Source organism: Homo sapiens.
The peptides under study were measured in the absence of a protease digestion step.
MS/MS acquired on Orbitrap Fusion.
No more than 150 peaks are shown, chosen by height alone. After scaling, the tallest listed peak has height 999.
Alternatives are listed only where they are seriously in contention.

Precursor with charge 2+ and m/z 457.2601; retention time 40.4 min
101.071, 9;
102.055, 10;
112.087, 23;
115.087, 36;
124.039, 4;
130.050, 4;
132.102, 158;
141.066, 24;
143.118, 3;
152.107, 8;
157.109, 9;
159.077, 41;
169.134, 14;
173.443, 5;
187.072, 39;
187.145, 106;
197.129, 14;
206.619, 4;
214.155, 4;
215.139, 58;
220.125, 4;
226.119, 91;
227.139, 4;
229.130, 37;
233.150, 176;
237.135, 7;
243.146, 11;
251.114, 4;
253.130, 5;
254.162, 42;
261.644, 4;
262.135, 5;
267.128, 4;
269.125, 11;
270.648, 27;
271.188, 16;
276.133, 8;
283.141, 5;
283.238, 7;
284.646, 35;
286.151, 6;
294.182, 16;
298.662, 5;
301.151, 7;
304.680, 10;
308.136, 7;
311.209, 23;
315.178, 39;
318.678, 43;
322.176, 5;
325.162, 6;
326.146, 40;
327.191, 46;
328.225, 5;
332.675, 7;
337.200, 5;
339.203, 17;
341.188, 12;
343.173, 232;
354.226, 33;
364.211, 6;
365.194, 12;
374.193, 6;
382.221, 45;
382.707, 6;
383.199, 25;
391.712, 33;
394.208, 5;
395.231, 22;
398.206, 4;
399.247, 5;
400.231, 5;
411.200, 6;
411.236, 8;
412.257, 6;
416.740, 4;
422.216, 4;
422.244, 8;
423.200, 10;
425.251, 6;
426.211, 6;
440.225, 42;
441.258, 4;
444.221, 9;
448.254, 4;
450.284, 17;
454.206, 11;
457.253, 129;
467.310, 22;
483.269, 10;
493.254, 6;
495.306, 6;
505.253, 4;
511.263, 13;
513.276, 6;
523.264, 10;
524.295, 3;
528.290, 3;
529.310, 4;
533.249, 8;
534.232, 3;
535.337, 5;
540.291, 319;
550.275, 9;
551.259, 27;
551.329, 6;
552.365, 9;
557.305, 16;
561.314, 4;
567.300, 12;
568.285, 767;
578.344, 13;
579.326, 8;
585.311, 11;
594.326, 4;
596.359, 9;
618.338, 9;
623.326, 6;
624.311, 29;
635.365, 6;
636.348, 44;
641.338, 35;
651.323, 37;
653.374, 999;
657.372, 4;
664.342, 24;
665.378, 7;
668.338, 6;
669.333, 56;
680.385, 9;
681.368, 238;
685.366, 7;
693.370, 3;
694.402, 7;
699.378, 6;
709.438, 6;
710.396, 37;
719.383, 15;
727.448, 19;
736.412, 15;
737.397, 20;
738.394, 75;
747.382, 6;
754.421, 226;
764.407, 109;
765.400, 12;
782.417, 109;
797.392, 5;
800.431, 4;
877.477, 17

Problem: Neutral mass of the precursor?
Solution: 912.506 Da, calculated as (m/z − 1.00728) × 2.

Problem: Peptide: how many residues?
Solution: Residue count: 8.

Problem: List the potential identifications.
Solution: {"GERPQITI": "99%"}

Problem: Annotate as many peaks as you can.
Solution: 132.102 -> y1 +I, 233.150 -> y2 +T, 727.448 -> y6, 187.072 -> b2 +GE, 343.173 -> b3 +R, 440.225 -> b4 +P, 568.285 -> b5 +Q, 284.646 -> b5++, 681.368 -> b6 +I, 341.188 -> b6++, 782.417 -> b7 +T, 391.712 -> b7++, 215.139 -> y2-H2O, 328.225 -> y3-H2O, 709.438 -> y6-H2O, 325.162 -> b3-H2O, 326.146 -> b3-NH3, 422.216 -> b4-H2O, 423.200 -> b4-NH3, 550.275 -> b5-H2O, 551.259 -> b5-NH3, 276.133 -> b5-NH3++, 664.342 -> b6-NH3, 332.675 -> b6-NH3++, 764.407 -> b7-H2O, 382.707 -> b7-H2O++, 383.199 -> b7-NH3++, 159.077 -> a2, 315.178 -> a3, 540.291 -> a5, 653.374 -> a6, 754.421 -> a7, 448.254 -> precursor-H2O++, 226.119 -> internal-PQ, 254.162 -> internal-RP, 286.151 -> internal-ER, 339.203 -> internal-PQI, 382.221 -> internal-RPQ, 495.306 -> internal-RPQI, 511.263 -> internal-ERPQ, 101.071 -> imm. Q, 102.055 -> imm. E, 112.087 -> imm. R-NH3

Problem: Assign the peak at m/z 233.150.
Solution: m/z 233.150 corresponds to y2, i.e. the last 2 residues (TI), charge 1+.